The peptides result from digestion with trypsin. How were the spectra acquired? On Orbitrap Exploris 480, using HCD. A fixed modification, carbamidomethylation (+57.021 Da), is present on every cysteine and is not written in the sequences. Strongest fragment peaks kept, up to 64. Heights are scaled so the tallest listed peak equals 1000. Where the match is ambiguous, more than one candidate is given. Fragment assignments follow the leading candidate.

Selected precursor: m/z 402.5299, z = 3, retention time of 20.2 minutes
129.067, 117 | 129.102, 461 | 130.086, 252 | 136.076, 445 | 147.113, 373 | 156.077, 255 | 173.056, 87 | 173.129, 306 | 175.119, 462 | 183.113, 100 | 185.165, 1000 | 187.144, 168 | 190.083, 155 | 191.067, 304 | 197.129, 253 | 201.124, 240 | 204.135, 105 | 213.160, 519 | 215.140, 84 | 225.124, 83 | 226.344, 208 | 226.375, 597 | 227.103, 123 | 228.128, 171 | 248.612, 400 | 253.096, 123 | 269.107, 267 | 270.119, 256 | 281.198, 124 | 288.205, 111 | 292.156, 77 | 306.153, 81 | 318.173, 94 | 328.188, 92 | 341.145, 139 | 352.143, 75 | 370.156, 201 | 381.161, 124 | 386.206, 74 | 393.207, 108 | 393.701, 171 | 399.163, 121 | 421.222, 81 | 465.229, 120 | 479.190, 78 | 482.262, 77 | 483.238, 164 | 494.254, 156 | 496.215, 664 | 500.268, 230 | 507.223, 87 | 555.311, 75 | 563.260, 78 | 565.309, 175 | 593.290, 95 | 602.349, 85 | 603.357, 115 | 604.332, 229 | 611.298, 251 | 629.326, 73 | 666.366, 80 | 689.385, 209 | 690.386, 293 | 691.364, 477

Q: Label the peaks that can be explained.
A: y1 156.08 | y2 270.12 | y3 399.16 | y4 496.22 | y4^2 248.61 | b2 269.11 | b3 370.16 | b4 483.24 | b5 611.30 | b5^2 306.15 | y2-NH3 253.10 | y4-NH3 479.19 | b3-H2O 352.14 | b4-H2O 465.23 | b5-H2O 593.29 | internal-PEN 341.15

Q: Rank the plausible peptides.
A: MHTLQVPENH
Posterior probability: 0.99

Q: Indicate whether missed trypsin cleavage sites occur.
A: Zero missed sites.